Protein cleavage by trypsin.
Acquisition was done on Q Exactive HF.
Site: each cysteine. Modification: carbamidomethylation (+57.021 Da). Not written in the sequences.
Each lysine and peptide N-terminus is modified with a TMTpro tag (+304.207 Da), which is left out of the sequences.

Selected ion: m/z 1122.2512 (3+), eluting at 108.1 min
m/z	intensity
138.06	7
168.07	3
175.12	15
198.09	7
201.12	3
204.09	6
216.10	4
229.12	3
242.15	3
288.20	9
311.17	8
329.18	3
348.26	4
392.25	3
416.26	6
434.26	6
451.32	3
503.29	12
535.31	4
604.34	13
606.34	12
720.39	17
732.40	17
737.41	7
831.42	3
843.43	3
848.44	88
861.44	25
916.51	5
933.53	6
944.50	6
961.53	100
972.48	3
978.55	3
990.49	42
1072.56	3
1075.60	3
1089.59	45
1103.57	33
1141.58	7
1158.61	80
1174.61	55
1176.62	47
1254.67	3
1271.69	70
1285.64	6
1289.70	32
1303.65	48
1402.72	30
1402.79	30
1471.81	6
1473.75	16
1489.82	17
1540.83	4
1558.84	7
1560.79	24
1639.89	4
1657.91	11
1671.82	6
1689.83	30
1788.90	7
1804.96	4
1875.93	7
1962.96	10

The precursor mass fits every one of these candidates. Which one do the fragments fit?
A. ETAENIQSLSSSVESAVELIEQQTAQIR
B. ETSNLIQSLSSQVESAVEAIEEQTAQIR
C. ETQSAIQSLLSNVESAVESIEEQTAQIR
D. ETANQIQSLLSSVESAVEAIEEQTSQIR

ETANQIQSLLSSVESAVEAIEEQTSQIR, option D.

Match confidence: 0.99
Fragment ions: 175.12 y1, 288.20 y2, 416.26 y3, 503.29 y4, 604.34 y5, 732.40 y6, 861.44 y7, 990.49 y8, 1103.57 y9, 1174.61 y10, 1303.65 y11, 1402.72 y12, 1473.75 y13, 1560.79 y14, 1689.83 y15, 1788.90 y16, 1875.93 y17, 1962.96 y18, 434.26 b1, 535.31 b2, 606.34 b3, 720.39 b4, 848.44 b5, 961.53 b6, 1089.59 b7, 1176.62 b8, 1289.70 b9, 1402.79 b10, 1489.82 b11, 1804.96 b14, 843.43 y7-H2O, 972.48 y8-H2O, 1285.64 y11-H2O, 1671.82 y15-H2O, 831.42 b5-NH3, 944.50 b6-NH3, 1072.56 b7-NH3, 1158.61 b8-H2O, 1271.69 b9-H2O, 1471.81 b11-H2O, 1558.84 b12-H2O, 1657.91 b13-H2O, 933.53 a6, 198.09 int(QS-H2O), 201.12 int(SL), 216.10 int(QS), 229.12 int(VE), 242.15 int(QI), 311.17 int(IQS-H2O), 329.18 int(IQS)